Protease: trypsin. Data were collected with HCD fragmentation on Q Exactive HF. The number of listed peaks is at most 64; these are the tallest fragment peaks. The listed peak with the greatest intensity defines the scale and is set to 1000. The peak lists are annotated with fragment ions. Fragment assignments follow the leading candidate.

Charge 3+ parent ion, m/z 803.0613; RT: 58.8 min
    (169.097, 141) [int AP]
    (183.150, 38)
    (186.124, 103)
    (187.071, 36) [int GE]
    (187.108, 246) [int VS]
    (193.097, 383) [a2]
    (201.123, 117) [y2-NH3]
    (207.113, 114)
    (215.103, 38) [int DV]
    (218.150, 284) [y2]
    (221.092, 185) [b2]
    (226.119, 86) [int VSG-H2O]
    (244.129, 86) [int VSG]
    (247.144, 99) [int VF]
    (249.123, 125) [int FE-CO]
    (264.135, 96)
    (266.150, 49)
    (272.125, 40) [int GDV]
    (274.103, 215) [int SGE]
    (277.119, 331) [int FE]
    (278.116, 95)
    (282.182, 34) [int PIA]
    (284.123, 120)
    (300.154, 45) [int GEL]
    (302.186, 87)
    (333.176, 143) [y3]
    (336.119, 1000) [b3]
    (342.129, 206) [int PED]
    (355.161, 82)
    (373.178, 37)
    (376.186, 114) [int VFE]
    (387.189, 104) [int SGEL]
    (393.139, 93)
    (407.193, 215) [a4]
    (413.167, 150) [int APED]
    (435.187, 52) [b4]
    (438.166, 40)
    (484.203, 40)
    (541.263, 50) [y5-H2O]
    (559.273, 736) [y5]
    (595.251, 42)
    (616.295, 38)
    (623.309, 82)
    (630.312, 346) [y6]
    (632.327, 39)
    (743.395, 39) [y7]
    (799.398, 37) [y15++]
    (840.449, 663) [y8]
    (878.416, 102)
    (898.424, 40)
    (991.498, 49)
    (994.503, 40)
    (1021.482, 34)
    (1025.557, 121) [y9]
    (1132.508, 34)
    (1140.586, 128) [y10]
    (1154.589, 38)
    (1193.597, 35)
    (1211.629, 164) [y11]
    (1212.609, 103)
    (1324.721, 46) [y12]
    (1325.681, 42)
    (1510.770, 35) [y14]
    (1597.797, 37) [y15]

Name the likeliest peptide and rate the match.
1. YGDVFEVSGELADK(+57.02)PIAPEDAK (0.85)
2. something else (0.15)

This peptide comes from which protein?
Late embryogenesis abundant protein 32 (ECP31, Q9LJ95), residues 15 to 36; it is shared, with other genes numbering 2.

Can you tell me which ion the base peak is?
The ion b3 accounts for m/z 336.119: the first 3 residues (YGD), charge 1+.

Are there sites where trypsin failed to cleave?
Count: 0.